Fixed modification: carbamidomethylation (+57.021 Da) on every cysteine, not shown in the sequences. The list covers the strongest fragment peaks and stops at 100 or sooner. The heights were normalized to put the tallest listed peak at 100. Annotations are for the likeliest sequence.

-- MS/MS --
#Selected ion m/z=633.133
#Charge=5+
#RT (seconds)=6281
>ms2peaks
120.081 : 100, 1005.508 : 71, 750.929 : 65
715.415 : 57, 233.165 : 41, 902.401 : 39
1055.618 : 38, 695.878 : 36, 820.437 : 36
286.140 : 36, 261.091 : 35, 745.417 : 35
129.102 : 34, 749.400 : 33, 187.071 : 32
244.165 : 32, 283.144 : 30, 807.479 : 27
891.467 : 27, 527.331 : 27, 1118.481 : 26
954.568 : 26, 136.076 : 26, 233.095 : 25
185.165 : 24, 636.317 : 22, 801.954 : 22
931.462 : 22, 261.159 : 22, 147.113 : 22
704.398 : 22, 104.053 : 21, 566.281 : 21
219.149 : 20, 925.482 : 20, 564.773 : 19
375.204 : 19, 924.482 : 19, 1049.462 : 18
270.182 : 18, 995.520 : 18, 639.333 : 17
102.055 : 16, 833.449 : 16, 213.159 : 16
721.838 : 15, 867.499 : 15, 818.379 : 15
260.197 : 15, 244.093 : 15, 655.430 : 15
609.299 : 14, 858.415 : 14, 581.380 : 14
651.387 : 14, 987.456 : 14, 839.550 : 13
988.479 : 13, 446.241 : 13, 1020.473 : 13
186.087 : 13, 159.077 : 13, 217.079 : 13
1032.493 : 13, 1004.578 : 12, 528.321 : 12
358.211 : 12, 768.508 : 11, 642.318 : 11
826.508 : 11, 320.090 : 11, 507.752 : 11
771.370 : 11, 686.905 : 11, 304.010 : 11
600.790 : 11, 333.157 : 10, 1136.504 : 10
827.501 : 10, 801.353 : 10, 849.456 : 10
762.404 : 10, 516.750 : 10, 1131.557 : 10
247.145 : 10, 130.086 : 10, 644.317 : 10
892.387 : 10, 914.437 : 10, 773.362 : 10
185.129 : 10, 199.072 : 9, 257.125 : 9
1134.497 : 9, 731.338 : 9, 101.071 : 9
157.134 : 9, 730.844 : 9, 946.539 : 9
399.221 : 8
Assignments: 147.113 y1 +K, 260.197 y2 +L, 867.499 y8, 1004.578 y9 +H, 639.333 y12++ +DSA, 695.878 y13++ +L, 745.417 y14++ +V, 801.954 y15++ +L, 924.482 y27+++, 818.379 b7, 931.462 b8 +L, 1032.493 b9 +T, 516.750 b9++, 609.299 b11++ +NA, 730.844 b14++ +GAD, 129.102 y1-H2O, 130.086 y1-NH3, 801.353 b7-NH3, 914.437 b8-NH3, 507.752 b9-H2O++, 564.773 b10-H2O++, 600.790 b11-NH3++, 721.838 b14-H2O++, 771.370 b15-H2O++, 101.071 a1, 244.093 internal GAD, 102.055 immonium E, 120.081 immonium F
What it could be:
1) QFDRAEALTNAGADVLVLDSAHGHSINVLK, 90%
Intensity explained: 28%; Bonds covered: 14 of 29; Measured neutral mass: 3160.629 Da
Probably co-isolated: GEVLAGAFVTDAIKPGVVR, 3+, precursor 633.70. Ions: 187.071 b2, 286.140 b3, 399.221 b4, 527.331 y5, 768.508 y7, 839.550 y8, 954.568 y9, 1055.618 y10

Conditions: Taxon: Helicobacter cinaedi CCUG 18818 = ATCC BAA-847. Experimental condition: strain: ATCC BAA-847. The proteins had been digested by trypsin. The measurements were made on Q Exactive HF.